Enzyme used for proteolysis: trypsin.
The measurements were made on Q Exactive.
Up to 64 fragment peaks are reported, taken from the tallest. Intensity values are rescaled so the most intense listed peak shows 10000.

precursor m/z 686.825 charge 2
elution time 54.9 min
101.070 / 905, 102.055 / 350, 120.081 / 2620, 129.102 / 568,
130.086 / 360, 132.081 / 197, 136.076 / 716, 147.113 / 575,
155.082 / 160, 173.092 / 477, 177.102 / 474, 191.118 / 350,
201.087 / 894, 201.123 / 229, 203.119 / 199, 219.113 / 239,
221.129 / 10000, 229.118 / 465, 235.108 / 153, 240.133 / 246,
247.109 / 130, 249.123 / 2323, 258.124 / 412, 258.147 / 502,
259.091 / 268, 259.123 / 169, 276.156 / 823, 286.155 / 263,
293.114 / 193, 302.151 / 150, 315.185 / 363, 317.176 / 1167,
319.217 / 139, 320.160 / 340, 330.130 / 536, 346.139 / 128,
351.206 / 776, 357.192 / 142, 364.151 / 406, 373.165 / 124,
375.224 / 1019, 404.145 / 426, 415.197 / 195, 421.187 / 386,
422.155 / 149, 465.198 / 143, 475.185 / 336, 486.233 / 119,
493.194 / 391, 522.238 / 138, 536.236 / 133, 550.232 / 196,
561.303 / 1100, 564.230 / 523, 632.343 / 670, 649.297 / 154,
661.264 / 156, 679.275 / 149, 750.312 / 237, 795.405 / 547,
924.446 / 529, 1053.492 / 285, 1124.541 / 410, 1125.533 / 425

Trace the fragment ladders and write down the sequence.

The precursor at m/z 686.825 with charge 2+ has a neutral mass of 1371.635 Da.

y ions read from the C-terminal end; the starting point is water plus a proton (19.018):
y1 147.113: +128.095 = K
y2 276.156: +129.043 = E
y3 375.224: +99.068 = V
y4 561.303: +186.079 = W
y5 632.343: +71.040 = A
y6 795.405: +163.062 = Y
y7 924.446: +129.041 = E
y8 1053.492: +129.046 = E
Last y -> MH+ (whole peptide): 319.15 = maybe R + Y; order not shown

Starting from a proton (1.007), the b series reads from the N-terminus:
b2 249.123: +248.116 = maybe F + T; order not shown
b3 320.160: +71.037 = A

Result: (248.116 Da)AEEYAWVEK, incomplete where a mass is shown.

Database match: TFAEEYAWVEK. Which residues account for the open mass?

Gap 248.116 -> TF (248.116)
The whole peptide comes to 1371.635 Da, against 1371.635 measured.

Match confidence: near certain, 99%
Peaks accounted for:
102.055,E immonium
120.081,F immonium
129.102,y1-H2O
130.086,y1-NH3
136.076,Y immonium
147.113,y1
173.092,internal AE-CO
191.118,internal FA-CO
201.087,internal AE
201.123,internal VE-CO
219.113,internal FA
221.129,a2
229.118,internal VE
235.108,internal YA
249.123,b2
258.124,internal AW
258.147,y2-H2O
259.091,internal EE
276.156,y2
286.155,internal WV
293.114,internal EY
302.151,b3-H2O
320.160,b3
330.130,internal AEE
346.139,internal EYA-H2O
357.192,internal AWV
364.151,internal EYA
375.224,y3
404.145,internal EEY-H2O
415.197,internal WVE
421.187,internal YAW
422.155,internal EEY
486.233,internal AWVE
493.194,internal AEEY
550.232,internal EYAW
561.303,y4
632.343,y5
795.405,y6
924.446,y7
1053.492,y8